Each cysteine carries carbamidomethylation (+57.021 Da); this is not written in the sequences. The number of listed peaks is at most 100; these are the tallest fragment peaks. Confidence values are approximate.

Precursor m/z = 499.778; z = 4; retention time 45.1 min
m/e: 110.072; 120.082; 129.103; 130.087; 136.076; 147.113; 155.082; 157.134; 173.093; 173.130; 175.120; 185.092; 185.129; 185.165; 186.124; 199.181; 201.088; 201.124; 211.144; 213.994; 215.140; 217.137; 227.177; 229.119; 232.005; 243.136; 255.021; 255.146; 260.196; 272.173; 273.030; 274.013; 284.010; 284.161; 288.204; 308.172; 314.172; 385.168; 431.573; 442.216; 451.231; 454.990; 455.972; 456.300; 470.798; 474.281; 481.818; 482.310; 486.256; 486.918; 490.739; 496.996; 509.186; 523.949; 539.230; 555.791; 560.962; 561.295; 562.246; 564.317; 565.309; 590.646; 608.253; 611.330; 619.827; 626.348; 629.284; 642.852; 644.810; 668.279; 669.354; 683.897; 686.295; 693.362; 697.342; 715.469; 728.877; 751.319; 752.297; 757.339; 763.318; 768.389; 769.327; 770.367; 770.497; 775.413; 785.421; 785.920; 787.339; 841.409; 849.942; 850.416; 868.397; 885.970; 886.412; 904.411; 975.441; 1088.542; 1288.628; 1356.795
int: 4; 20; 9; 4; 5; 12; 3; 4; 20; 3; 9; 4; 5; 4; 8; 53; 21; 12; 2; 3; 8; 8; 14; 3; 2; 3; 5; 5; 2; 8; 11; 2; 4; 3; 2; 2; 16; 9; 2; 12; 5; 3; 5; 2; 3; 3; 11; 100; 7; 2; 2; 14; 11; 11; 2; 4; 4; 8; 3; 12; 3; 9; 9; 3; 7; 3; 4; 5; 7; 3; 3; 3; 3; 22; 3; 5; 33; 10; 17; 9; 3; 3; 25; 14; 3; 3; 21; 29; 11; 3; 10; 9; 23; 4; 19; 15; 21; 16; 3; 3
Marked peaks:
175.120  y1 +R
272.173  y2 +P
482.310  y4 +PI
555.791  y9++
619.827  y10++ +Q
693.362  y11++ +F
728.877  y12++ +A
486.256  y12+++
785.421  y13++ +I
523.949  y13+++
849.942  y14++ +E
590.646  y15+++ +A
227.177  b2 +LI
255.146  y2-NH3
199.181  a2
314.172  int(IAE)
110.072  immonium H
120.082  immonium F
136.076  immonium Y
785.920  y13++ iso1
Proposed peptide: LIAEIAFQYRHGDPIPR
Certainty: 0.99
Elemental formula: C92H142N26O24
Bonds covered: 10 of 16
Source protein: Tyrosine 3-monooxygenase (TH, P07101)
Location: 236-252
Taxon: Homo sapiens
Observed mass: 1995.083 Da
Order not fixed by the main ion series: Y9-D13, P14-I15

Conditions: Origin (species): Homo sapiens. Digest: trypsin. Fragmentation type: HCD.